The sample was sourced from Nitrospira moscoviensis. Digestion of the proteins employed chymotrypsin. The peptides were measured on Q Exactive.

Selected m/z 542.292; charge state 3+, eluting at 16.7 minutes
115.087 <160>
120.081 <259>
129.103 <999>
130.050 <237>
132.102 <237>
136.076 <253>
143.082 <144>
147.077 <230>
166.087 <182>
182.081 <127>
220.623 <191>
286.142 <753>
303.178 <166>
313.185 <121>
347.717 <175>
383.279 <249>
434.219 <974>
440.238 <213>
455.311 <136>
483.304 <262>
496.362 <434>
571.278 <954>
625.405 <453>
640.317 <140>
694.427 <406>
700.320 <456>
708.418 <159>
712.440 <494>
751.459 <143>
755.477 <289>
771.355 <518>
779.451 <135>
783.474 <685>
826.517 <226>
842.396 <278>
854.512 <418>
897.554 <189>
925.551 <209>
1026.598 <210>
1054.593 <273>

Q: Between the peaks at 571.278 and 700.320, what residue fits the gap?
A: Gap 129.042: glutamate (E), residue mass 129.043.

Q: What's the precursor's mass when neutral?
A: 1623.854 Da, found by subtracting 1.00728 from the m/z and multiplying the difference by 3.

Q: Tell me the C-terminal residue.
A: M (methionine).

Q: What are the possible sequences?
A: RILLESAAAEHGARM [firm]

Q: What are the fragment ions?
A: 434.219 y4; 571.278 y5; 286.142 y5++; 700.320 y6; 771.355 y7; 842.396 y8; 383.279 b3; 496.362 b4; 625.405 b5; 712.440 b6; 783.474 b7; 854.512 b8; 925.551 b9; 1054.593 b10; 694.427 b6-H2O; 347.717 b6-H2O++; 755.477 a7; 826.517 a8; 897.554 a9; 1026.598 a10; 115.087 internal-AA-CO; 143.082 internal-AA

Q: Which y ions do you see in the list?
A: y4, y5, y6, y7 and y8.